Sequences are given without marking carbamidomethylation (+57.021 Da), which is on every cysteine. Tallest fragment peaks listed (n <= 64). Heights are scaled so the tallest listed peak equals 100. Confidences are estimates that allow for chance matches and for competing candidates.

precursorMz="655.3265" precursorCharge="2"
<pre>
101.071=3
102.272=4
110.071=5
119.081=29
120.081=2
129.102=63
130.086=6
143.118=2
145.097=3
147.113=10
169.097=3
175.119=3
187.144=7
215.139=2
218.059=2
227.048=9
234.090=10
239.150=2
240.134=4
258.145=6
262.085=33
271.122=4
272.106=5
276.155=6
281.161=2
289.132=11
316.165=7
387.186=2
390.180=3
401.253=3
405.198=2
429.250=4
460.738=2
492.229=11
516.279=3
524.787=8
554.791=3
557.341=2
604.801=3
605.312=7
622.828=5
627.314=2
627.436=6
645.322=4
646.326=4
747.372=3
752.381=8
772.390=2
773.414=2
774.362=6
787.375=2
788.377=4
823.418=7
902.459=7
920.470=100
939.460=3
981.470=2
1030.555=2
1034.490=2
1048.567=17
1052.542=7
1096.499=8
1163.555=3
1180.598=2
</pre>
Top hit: TCKPAFLSEEK, 0.99
Molecular formula: C57H92N14O19S
Calculated mass: 1308.6384 Da
Mass error: +0.0 ppm
Matched intensity: 71%
Backbone bonds with an ion: 10 of 10
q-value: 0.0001
Source protein: Microtubule-actin cross-linking factor 1, isoforms 1/2/3/4/5 (MACF1, Q9UPN3)
Protein positions: 2993-3003
Neutral mass: 1308.638 Da
Stretches of unproven order: none
Peak labels: 120.081 = imm F, 129.102 = y1-H2O, 130.086 = y1-NH3, 147.113 = y1, 169.097 = int(PA), 234.090 = a2, 258.145 = y2-H2O, 262.085 = b2, 271.122 = b5-NH3^2, 276.155 = y2, 289.132 = int(CK), 316.165 = int(PAF), 387.186 = y3-H2O, 390.180 = b3, 405.198 = y3, 429.250 = int(PAFL), 460.738 = y8^2, 492.229 = y4, 516.279 = int(PAFLS), 524.787 = y9^2, 604.801 = y10^2, 605.312 = y5, 645.322 = int(PAFLSE), 646.326 = prec-H2O^2, 752.381 = y6, 823.418 = y7, 902.459 = y8-H2O, 920.470 = y8, 1030.555 = y9-H2O, 1034.490 = b9, 1048.567 = y9

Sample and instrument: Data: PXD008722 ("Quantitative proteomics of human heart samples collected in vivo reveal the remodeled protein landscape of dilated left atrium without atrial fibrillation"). Sample species: Homo sapiens. The enzyme used for digestion was trypsin. Acquisition details: instrument Q Exactive, fragmentation HCD.